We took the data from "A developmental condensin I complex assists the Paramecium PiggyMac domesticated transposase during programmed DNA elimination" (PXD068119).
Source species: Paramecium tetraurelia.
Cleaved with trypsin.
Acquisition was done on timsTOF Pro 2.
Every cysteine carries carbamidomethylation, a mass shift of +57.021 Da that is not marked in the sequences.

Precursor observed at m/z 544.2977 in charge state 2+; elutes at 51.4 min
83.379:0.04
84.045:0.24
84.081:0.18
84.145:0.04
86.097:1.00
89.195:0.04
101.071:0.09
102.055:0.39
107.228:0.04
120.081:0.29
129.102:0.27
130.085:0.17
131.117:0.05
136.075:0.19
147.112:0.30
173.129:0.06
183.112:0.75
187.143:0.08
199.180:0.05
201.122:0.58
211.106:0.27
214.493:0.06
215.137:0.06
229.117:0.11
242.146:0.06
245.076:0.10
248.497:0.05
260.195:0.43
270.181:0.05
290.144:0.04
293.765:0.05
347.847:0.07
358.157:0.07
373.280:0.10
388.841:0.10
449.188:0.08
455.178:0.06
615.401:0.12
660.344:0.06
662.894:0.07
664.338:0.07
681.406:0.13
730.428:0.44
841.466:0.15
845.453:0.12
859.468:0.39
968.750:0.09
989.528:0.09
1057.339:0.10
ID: EVEDELLLK (near certain)
Calculated mass: 1086.5809 Da | Matched intensity: 64% | Backbone bonds with an ion: 6 of 8 | Precursor neutral mass: 1086.581 Da
What each peak is: 147.112 y1, 260.195 y2, 373.280 y3, 615.401 y5, 730.428 y6, 859.468 y7, 229.117 b2, 358.157 b3, 129.102 y1-H2O, 130.085 y1-NH3, 841.466 y7-H2O, 211.106 b2-H2O, 455.178 b4-H2O, 102.055 a1, 201.122 a2, 245.076 internal ED, 84.045 imm. E-H2O, 84.081 imm. K-NH3, 86.097 imm. L/I